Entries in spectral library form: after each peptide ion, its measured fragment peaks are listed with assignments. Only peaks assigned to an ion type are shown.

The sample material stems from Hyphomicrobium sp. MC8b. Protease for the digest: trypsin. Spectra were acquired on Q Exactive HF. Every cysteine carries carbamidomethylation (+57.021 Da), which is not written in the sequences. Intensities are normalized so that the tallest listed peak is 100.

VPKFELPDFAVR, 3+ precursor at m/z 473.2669
120.081	92	immonium F
143.117	12	int(AV-CO)
158.092	12	y1-NH3
171.112	10	int(AV)
175.119	83	y1
197.128	8	b2
213.086	30	int(PD)
219.114	12	int(FA)
226.154	24	int(PK)
257.159	10	y2-NH3
334.138	10	int(DFA)
345.225	30	y3
492.293	100	y4
502.264	12	int(PKFE)
607.320	68	y5
704.369	66	y6
Assignment confidence: 99%

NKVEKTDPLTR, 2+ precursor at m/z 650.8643
175.119	23	y1
225.133	3	b2-H2O
226.118	21	b2-NH3
243.145	15	b2
325.188	4	b3-NH3
342.213	16	b3
469.274	3	y4-NH3
471.257	6	b4
486.303	100	y4
642.343	5	prec-NH3++
702.379	10	y6
830.466	15	y7
959.513	28	y8
1058.584	23	y9
Assignment confidence: 99%